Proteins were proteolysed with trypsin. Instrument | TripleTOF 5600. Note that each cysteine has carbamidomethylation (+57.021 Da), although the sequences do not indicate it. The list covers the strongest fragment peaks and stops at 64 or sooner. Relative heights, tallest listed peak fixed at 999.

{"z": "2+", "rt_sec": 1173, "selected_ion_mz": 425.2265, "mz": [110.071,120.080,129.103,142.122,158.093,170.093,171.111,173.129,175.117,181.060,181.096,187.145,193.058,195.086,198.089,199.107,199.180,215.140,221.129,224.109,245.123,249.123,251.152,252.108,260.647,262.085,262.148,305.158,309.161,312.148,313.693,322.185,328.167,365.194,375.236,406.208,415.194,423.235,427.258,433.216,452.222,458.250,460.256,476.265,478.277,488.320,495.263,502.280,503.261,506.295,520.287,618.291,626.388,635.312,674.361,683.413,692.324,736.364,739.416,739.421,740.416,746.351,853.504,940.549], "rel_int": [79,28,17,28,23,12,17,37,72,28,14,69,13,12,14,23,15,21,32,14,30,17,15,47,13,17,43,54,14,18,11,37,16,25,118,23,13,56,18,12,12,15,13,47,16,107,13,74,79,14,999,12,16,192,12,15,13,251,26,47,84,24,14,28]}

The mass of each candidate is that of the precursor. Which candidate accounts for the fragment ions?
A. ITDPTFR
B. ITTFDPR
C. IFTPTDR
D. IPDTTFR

Option A, ITDPTFR. The number of matched b and y ions is 8 for A, 4 for B, 2 for C and 4 for D.

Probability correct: 99%
Matched peaks: 120.080 [F immonium], 158.093 [y1-NH3], 171.111 [internal PT-CO], 175.117 [y1], 181.096 [internal PT-H2O], 187.145 [a2], 199.107 [internal PT], 215.140 [b2], 221.129 [internal TF-CO], 249.123 [internal TF], 260.647 [y4 2+], 305.158 [y2-NH3], 309.161 [y5-H2O 2+], 322.185 [y2], 406.208 [y3-NH3], 423.235 [y3], 502.280 [y4-H2O], 503.261 [y4-NH3], 520.287 [y4], 618.291 [y5-NH3], 635.312 [y5], 736.364 [y6]